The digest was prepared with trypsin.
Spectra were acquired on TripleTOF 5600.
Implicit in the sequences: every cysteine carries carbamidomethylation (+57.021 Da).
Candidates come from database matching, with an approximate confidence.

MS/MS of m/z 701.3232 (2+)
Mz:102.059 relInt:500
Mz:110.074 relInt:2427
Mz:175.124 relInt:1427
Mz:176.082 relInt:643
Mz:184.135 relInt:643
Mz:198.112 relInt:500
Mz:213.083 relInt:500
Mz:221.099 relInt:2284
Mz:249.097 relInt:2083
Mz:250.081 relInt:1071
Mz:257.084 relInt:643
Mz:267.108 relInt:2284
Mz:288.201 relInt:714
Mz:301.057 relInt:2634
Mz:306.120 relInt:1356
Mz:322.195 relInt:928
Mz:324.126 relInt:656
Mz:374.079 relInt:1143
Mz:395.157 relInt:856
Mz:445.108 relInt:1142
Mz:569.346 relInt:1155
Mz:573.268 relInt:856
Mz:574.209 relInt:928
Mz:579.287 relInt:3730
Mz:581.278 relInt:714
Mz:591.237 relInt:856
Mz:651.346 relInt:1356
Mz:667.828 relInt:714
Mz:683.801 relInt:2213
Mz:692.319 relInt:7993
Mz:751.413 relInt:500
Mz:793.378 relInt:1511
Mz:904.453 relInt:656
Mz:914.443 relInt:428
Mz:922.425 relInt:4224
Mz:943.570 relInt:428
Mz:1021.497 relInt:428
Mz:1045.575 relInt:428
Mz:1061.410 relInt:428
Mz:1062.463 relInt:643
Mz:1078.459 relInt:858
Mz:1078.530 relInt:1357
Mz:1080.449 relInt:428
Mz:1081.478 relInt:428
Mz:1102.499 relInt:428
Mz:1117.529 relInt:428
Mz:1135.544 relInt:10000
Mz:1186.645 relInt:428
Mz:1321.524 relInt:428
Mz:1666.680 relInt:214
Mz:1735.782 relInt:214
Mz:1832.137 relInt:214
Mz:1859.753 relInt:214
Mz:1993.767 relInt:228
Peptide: EHGGVEVDQEFR
ID confidence: near certain
Monoisotopic mass: 1400.6321 Da; Bond coverage: 7 of 11; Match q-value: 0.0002; Observed mass: 1400.632 Da; Stretches of unproven order: E1-H2, V7-D8, Q9-E10, F11-R12
Ions assigned:
110.07 immonium H
249.10 b2-H2O
267.11 b2
306.12 b3-H2O
324.13 b3
579.29 y4
692.32 precursor-H2O²⁺
793.38 y6
922.43 y7
1021.50 y8
1062.46 b10-H2O
1078.53 y9
1080.45 b10
1117.53 y10-H2O
1135.54 y10